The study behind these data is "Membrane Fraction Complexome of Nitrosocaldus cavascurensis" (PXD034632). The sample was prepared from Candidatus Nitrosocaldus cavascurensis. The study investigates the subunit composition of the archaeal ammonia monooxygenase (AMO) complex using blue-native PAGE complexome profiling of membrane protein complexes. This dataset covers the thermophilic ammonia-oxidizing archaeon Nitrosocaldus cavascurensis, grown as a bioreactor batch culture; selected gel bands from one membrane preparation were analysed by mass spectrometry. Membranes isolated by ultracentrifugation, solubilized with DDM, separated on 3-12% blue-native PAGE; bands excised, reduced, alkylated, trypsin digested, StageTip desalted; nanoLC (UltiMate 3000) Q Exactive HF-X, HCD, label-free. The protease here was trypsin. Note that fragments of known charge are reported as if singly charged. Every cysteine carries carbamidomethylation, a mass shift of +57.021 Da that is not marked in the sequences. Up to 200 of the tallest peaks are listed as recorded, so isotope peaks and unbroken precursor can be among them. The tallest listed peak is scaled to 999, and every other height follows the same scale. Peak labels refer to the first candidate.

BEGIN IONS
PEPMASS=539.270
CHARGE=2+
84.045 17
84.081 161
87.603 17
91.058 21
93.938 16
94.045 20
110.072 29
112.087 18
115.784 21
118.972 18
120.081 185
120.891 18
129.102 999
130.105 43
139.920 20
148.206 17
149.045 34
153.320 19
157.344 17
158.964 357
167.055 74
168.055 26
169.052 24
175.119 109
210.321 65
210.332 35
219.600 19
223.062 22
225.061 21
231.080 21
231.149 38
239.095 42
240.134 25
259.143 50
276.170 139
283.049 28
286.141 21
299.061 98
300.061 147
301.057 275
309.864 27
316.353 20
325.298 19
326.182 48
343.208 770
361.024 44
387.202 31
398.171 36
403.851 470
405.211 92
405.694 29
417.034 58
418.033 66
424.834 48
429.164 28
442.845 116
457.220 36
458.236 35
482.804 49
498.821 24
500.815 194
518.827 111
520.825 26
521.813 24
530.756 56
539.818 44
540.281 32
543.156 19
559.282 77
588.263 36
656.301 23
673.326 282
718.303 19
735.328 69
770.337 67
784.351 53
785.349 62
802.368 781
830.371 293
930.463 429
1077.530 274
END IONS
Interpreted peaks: 175.119 [y1+], 343.208 [y3+], 458.236 [y4+], 559.282 [y5+], 673.326 [y6+], 802.368 [y7+], 930.463 [y8+], 276.170 [b2+], 405.211 [b3+], 735.328 [b6+], 326.182 [y3-NH3+], 656.301 [y6-NH3+], 784.351 [y7-H2O+], 457.220 [y8-NH3++], 259.143 [b2-NH3+], 387.202 [b3-H2O+], 718.303 [b6-NH3+], 530.756 [p-NH3++], 1077.530 [p+], 84.045 [imm(E-H2O)], 84.081 [imm(K-NH3)], 112.087 [imm(R-NH3)], 120.081 [imm(F)]
Peptide: FKENTDPAR
Certainty: 0.99
Alternatives: n/a
PTMs: none
Calculated mass: 1076.5251 Da
Explained intensity: 45%
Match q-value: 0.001
Protein: Putative Surface associated S-layer protein (NCAV_0187, A0A2K5AP30)
Neutral mass: 1076.525 Da